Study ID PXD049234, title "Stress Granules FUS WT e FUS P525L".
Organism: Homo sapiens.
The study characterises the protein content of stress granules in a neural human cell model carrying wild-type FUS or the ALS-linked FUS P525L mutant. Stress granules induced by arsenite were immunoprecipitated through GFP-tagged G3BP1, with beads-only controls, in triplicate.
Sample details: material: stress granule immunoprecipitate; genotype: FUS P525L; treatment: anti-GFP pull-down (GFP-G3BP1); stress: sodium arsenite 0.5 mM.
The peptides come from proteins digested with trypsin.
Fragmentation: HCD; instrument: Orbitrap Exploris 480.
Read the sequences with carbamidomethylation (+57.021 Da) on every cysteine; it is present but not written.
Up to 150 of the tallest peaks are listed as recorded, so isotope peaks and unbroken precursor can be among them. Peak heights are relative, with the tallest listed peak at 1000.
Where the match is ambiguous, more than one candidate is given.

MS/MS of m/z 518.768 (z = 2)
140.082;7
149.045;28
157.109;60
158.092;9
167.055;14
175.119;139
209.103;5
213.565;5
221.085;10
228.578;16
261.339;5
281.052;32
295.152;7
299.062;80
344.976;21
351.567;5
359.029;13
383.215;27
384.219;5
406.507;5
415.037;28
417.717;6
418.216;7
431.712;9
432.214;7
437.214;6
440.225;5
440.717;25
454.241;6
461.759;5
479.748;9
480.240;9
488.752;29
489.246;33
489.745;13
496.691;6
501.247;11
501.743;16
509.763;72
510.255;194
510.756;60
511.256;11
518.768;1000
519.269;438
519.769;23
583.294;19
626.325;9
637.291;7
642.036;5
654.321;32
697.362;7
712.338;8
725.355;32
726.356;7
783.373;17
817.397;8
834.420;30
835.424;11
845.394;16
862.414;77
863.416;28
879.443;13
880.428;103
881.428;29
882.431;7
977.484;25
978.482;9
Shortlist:
1) RPAEAEAHR 0.99
Mods: none
Molecular formula: C42H69N17O14
Theoretical neutral mass: 1035.5210 Da
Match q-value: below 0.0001
Source protein: Flotillin-2 (FLOT2, Q14254)
Protein positions: 288-296
Peak annotations: 518.768 = prec^2; 519.269 = prec^2 M+1; 510.255 = prec-NH3^2; 175.119 = y1; 880.428 = y8; 862.414 = b8; 509.763 = prec-H2O^2; 157.109 = y1-H2O; 510.756 = prec-NH3^2 M+1; 654.321 = b6; 725.355 = b7; 834.420 = a8; 881.428 = y8 M+1; 863.416 = b8 M+1; 383.215 = y3; 440.717 = y8^2; 519.769 = prec^2 M+2; 583.294 = y5; 783.373 = y7; 845.394 = b8-NH3; 835.424 = a8 M+1; 511.256 = prec-NH3^2 M+2; 431.712 = b8^2; 626.325 = a6; 158.092 = y1-NH3; 712.338 = y6; 726.356 = b7 M+1; 697.362 = a7; 432.214 = b8^2 M+1; 295.152 = y2-NH3; 882.431 = y8 M+2; 637.291 = b6-NH3; 454.241 = b4; 437.214 = b4-NH3; 384.219 = y3 M+1; 209.103 = AH internal